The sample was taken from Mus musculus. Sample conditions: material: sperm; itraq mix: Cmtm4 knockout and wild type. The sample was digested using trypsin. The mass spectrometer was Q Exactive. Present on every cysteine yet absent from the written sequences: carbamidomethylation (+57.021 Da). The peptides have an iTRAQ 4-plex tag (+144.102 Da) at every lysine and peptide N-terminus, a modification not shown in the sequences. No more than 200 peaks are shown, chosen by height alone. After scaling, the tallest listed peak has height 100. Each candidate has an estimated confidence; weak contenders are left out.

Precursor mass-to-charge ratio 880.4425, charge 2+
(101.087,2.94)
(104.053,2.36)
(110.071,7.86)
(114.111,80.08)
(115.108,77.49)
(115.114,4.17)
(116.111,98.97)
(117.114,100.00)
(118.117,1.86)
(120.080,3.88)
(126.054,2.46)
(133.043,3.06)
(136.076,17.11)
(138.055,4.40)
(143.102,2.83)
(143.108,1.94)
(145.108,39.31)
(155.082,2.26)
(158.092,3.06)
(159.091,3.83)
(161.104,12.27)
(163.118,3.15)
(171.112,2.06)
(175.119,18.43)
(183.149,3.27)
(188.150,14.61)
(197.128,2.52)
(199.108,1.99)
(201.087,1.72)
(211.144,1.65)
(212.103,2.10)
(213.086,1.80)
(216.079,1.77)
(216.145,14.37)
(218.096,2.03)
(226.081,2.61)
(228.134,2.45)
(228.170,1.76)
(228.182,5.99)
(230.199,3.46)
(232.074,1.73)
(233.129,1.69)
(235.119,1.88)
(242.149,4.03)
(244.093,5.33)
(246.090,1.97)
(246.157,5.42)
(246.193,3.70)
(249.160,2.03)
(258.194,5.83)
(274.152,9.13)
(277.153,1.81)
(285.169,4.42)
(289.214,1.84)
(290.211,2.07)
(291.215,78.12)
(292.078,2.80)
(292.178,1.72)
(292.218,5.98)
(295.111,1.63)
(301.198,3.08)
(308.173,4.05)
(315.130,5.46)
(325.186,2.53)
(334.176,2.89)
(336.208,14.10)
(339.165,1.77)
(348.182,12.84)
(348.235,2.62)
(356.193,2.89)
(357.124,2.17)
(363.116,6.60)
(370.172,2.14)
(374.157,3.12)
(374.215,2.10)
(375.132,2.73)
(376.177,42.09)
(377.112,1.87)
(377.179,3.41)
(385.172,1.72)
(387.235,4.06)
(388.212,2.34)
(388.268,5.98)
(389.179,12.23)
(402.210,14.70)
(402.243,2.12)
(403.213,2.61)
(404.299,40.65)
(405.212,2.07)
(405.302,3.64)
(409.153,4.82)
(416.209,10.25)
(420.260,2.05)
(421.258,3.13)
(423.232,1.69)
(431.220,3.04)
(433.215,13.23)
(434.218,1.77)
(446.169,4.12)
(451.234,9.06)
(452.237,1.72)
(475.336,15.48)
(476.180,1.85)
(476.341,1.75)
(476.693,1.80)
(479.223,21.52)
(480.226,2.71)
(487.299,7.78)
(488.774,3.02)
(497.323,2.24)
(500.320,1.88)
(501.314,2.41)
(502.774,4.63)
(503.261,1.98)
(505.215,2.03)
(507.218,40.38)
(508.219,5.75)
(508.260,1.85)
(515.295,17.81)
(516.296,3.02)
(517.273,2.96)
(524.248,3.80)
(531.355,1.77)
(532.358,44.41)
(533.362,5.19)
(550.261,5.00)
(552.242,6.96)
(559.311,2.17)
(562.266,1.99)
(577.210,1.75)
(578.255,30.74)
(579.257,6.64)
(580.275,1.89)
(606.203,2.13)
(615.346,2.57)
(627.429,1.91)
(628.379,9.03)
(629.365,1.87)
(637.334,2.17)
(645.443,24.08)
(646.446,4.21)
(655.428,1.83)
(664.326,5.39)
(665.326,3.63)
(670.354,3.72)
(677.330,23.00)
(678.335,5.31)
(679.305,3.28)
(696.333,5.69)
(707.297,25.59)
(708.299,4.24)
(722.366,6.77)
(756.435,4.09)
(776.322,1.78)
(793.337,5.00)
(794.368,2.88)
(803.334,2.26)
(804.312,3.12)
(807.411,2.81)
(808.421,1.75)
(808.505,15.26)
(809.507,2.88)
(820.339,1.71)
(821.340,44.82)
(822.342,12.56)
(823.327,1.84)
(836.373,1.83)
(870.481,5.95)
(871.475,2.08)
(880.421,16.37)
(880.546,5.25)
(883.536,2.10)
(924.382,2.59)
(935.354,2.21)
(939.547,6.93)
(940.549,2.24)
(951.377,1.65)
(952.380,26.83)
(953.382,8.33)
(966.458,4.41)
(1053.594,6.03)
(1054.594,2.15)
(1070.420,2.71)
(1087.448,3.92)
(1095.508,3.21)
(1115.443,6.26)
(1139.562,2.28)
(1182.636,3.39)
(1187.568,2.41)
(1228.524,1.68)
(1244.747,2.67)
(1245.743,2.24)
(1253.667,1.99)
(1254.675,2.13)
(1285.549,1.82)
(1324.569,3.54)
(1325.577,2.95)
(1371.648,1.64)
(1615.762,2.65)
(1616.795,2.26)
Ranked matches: {"ACMAENMYLGALK": 0.99}
Mods: only the fixed ones; Monoisotopic mass: 1758.8711 Da; Precursor mass error: -0.3 ppm; Share of listed intensity explained: 68%; Cleavages seen: 12 of 12; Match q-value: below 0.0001; Protein: Prostate and testis expressed 5 (Pate5, Q9D262); Organism: Mus musculus; Residues whose order the peaks leave open: none
Fragment assignments: imm M 104.053; tag reporter 114.111; tag reporter 115.108; tag reporter 115.114; tag reporter 116.111; tag reporter 117.114; tag reporter isotope 118.117; imm C(cam) 133.043; imm Y 136.076; whole tag 145.108; int LG 171.112; a1+ 188.150; int AE 201.087; b1+ 216.145; int NM-CO 218.096; int EN-H2O 226.081; int LGA 242.149; int EN 244.093; int NM 246.090; int YL-CO 249.160; int YL 277.153; y1+ 291.215; int CM 292.078; y1+ isotope 292.218; int MY 295.111; int AEN 315.130; int YLG 334.176; a2+ 348.182; int ENM-H2O 357.124; int CMA 363.116; int ENM 375.132; b2+ 376.177; b2+ isotope 377.179; y2+ 404.299; int YLGA 405.212; y2+ isotope 405.302; int NMY 409.153; int MAEN 446.169; y3+ 475.336; y3+ isotope 476.341; a3+ 479.223; a3+ isotope 480.226; b3+ 507.218; b3+ isotope 508.219; y4+ 532.358; y4+ isotope 533.362; a4+ 550.261; b4+ 578.255; b4+ isotope 579.257; y5+ 645.443; y5+ isotope 646.446; a5+ 679.305; b5+ 707.297; b5+ isotope 708.299; b6-H2O+ 803.334; b6-NH3+ 804.312; y6+ 808.505; y6+ isotope 809.507; b6+ 821.340; b6+ isotope 822.342; a7+ 924.382; b7-NH3+ 935.354; y7+ 939.547; y7+ isotope 940.549; b7+ 952.380; b7+ isotope 953.382; y8+ 1053.594; y8+ isotope 1054.594; a8+ 1087.448; b8+ 1115.443; y9+ 1182.636; b9+ 1228.524; y10+ 1253.667; y10+ isotope 1254.675; b10+ 1285.549